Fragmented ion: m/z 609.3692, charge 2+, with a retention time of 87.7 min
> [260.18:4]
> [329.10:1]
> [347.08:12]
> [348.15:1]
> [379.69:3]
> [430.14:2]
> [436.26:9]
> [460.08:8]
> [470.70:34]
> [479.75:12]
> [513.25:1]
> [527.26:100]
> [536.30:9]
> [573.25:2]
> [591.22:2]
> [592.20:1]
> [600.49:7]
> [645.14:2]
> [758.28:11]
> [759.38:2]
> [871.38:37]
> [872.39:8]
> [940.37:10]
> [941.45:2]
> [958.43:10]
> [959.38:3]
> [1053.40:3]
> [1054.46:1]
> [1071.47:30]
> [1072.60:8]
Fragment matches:
- y2 +LQ, 260.18
- y3 +S, 347.08
- y4 +I, 460.08
- y5 +I, 573.25
- b2 +[+229.1629]-TV, 430.14
- b4 +SQ, 645.14
- b5 +I, 758.28
- b6 +I, 871.38
- b7 +S, 958.43
- b8 +L, 1071.47
- b7-H2O, 940.37
- b8-H2O, 1053.40
- b5 M+1, 759.38
- b6 M+1, 872.39
- b7 M+1, 959.38
- b8 M+1, 1072.60
Peptide: [+229.1629]-TVSQIISLQ
ID confidence: 99%
Formula: C51[13C]4H97N12[15N]O17; Monoisotopic mass: 1216.7230 Da; Precursor error: +0.7 ppm; Share of listed intensity explained: 45%; Backbone bonds with an ion: 6 of 8; Protein match: Ribosomal L1 domain-containing protein 1 (RSL1D1, O76021); Taxon: Homo sapiens; Precursor neutral mass: 1216.724 Da; Stretches of unproven order: T1-V2, S3-Q4

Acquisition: Species sampled: Homo sapiens. Cell lysis, anti-V5 immunoprecipitation on Protein G beads, on-bead trypsin/LysC digestion, TMT11-plex labelling, high-pH reversed-phase fractionation into 4 fractions; EASY-nLC 1200 with Orbitrap Fusion Lumos, MS3 SPS. Recorded for this sample: strain: WM3918; material: melanoma cells; genotype: CRKL overexpression; extract: anti-V5 immunoprecipitation; multiplexed groups: V5-tagged CRKL bait (6 replicates) and untagged CRKL control (5 replicates). Peptides were produced with trypsin as the protease. Acquisition details: instrument Orbitrap Fusion Lumos, fragmentation CID. Fragment tolerance: 0.5 m/z.